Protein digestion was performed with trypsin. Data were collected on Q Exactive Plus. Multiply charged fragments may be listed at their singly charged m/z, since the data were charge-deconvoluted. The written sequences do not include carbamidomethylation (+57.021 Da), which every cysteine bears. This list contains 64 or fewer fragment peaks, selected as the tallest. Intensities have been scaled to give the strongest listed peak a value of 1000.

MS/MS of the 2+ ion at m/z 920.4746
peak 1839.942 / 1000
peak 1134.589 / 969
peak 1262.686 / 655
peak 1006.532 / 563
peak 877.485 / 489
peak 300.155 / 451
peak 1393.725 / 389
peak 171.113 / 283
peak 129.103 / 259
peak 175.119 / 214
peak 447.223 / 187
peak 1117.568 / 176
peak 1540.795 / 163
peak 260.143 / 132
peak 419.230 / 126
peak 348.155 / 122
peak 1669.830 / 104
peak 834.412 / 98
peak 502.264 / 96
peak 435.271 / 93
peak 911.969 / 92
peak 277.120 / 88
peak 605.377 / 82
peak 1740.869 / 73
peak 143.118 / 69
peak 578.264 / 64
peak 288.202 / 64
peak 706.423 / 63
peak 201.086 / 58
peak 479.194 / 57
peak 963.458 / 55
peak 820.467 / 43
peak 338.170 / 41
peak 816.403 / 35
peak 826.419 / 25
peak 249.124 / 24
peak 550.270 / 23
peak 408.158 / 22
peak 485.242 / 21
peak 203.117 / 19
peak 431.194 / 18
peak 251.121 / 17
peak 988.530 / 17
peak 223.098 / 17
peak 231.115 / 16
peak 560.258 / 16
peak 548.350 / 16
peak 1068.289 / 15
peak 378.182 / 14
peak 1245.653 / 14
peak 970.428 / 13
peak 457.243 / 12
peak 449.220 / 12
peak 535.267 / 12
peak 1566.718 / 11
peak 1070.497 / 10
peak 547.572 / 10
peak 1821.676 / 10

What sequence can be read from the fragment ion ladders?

Precursor: m/z 920.4746; charge: 2+; neutral mass: 1838.935 Da.

y ladder from the C-terminus, baseline water + proton = 19.018:
y1 175.119: +156.101 = R
y2 288.202: +113.083 = L/I
y3 435.271: +147.069 = F
y4 548.350: +113.079 = L/I
y5 605.377: +57.027 = G
y6 706.423: +101.046 = T
y7 820.467: +114.044 = N
y8 877.485: +57.018 = G
y9 1006.532: +129.047 = E
y10 1134.589: +128.057 = Q
y11 1262.686: +128.097 = K
y12 1393.725: +131.039 = M
y13 1540.795: +147.070 = F
y14 1669.830: +129.035 = E
y15 1740.869: +71.039 = A
Last y -> MH+ (whole peptide): 99.07 = V

b series read N-terminus first; origin at a proton (1.007):
b2 171.113: +170.106 = perhaps A + V, or G + L/I (order unknown)
b3 300.155: +129.042 = E
b4 447.223: +147.068 = F
b5 578.264: +131.041 = M
b7 834.412: +256.148 = perhaps K + Q (order unknown)
b8 963.458: +129.046 = E

The matched peptide is VAEFMKQEGNTGLFLR, calculated mass 1838.935 Da. Note that the steps do not separate L from I.

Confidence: secure
Fragment assignments: 143.12 a2, 171.11 b2, 175.12 y1, 201.09 int(AE), 249.12 int(EF-CO), 260.14 int(MK), 277.12 int(EF), 288.20 y2, 300.16 b3, 348.16 int(AEF), 408.16 int(EFM), 419.23 a4, 435.27 y3, 447.22 b4, 479.19 int(AEFM), 535.27 int(FMKQ), 548.35 y4, 550.27 a5, 560.26 b5-H2O, 578.26 b5, 605.38 y5, 706.42 y6, 816.40 b7-H2O, 820.47 y7, 826.42 y14-H2O^2, 834.41 b7, 877.49 y8, 911.97 prec-NH3^2, 963.46 b8, 1006.53 y9, 1117.57 y10-NH3, 1134.59 y10, 1245.65 y11-NH3, 1262.69 y11, 1393.73 y12, 1540.80 y13, 1669.83 y14, 1740.87 y15, 1839.94 prec